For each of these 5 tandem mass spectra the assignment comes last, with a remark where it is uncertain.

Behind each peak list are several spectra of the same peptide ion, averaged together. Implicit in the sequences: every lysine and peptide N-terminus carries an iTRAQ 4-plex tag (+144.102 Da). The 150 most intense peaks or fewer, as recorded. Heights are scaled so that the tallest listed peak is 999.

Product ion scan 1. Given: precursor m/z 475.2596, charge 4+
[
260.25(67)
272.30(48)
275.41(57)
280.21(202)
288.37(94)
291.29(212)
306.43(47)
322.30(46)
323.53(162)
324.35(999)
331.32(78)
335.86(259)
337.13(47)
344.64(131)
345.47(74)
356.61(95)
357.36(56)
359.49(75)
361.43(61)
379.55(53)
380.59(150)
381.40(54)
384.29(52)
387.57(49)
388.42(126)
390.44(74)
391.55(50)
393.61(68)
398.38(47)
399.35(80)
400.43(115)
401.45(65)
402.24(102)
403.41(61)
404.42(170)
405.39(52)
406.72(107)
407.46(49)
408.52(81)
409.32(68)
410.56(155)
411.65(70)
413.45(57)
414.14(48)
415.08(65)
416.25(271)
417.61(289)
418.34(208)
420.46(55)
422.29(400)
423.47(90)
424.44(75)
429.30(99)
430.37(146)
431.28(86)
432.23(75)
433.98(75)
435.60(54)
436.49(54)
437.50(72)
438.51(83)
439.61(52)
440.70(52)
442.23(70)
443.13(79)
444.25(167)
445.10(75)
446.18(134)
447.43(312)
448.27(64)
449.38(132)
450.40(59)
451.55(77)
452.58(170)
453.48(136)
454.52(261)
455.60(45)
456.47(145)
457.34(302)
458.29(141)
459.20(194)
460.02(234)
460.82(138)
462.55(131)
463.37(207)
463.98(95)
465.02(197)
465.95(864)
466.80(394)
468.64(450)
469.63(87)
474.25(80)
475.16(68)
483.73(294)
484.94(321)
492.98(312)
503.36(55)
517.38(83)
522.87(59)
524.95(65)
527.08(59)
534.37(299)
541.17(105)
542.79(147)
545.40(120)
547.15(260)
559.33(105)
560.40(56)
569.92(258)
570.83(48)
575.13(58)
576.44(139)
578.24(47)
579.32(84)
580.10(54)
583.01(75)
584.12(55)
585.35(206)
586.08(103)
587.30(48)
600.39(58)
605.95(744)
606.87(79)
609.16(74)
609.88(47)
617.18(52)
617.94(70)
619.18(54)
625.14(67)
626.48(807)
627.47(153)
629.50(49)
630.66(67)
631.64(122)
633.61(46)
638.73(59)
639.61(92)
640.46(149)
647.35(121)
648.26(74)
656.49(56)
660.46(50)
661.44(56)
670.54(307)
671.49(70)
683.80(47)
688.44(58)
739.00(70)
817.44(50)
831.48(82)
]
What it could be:
  DKDLAHIEEHMK	0.99
Monoisotopic mass: 1897.0093 Da
Interpreted peaks:
291.29 y1
422.29 y2
559.33 y3
688.44 y4
817.44 y5
465.95 y6++
534.37 y7++
569.92 y8++
626.48 y9++
647.35 b3
324.35 b3++
831.48 b5
484.94 b6++
605.95 b8++
670.54 b9++
447.43 b9+++
492.98 b10+++
423.47 y2 isotope

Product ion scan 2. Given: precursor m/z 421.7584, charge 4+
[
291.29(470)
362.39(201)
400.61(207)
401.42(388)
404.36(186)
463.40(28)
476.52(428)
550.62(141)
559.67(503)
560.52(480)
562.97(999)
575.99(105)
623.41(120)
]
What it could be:
  LTKPETGHLQK	0.60
  something else	0.40
Interpreted peaks:
291.29 y1
476.52 y10+++

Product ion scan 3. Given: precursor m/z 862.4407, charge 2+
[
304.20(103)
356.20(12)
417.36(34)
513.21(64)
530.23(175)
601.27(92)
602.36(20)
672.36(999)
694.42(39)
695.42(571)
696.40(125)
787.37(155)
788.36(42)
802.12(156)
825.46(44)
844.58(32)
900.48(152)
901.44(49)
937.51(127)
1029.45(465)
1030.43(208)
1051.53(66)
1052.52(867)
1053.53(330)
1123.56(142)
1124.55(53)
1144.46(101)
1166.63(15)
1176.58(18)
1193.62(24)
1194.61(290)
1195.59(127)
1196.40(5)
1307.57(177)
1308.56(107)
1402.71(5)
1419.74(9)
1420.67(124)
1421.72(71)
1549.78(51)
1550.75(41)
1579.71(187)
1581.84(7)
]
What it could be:
  KYDEIDAAPEER	0.99
Monoisotopic mass: 1722.8668 Da
Interpreted peaks:
304.20 y2
530.23 y4
601.27 y5
672.36 y6
787.37 y7
900.48 y8
1029.45 y9
1144.46 y10
1307.57 y11
417.36 b1
695.42 b3
937.51 b5
1052.52 b6
1123.56 b7
1194.61 b8
1420.67 b10
1549.78 b11
513.21 y4-NH3
1176.58 b8-H2O
1402.71 b10-H2O
602.36 y5 isotope
696.40 b3 isotope
788.36 y7 isotope
901.44 y8 isotope
1030.43 y9 isotope
1053.53 b6 isotope
1124.55 b7 isotope
1195.59 b8 isotope
1308.56 y11 isotope
1421.72 b10 isotope
1550.75 b11 isotope

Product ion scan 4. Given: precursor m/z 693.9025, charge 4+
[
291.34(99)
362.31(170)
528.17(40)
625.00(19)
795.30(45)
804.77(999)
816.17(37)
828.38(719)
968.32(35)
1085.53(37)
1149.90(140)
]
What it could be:
  KKFETLSYLPDLSDVELAK	0.60
  something else	0.40
Interpreted peaks:
291.34 y1
362.31 y2
1085.53 b15++
1149.90 b16++
804.77 b17+++
828.38 b18+++

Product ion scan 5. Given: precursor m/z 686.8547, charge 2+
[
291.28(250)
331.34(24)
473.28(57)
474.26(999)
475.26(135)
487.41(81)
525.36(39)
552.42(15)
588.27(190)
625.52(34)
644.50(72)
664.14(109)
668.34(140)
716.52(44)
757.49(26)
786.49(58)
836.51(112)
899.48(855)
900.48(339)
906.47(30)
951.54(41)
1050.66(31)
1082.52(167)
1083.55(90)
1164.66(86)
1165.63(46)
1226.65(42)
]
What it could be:
  DVDNAYM(ox)IK	0.90
Monoisotopic mass: 1371.6948 Da
Interpreted peaks:
291.28 y1
899.48 y6
474.26 b3
588.27 b4
1082.52 b8
951.54 b7-H2O
331.34 a2
475.26 b3 isotope
900.48 y6 isotope
1083.55 b8 isotope

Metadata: Material from Arabidopsis thaliana was analysed. Fragmentation: CID. Expect fragment mass errors of up to 0.5 m/z.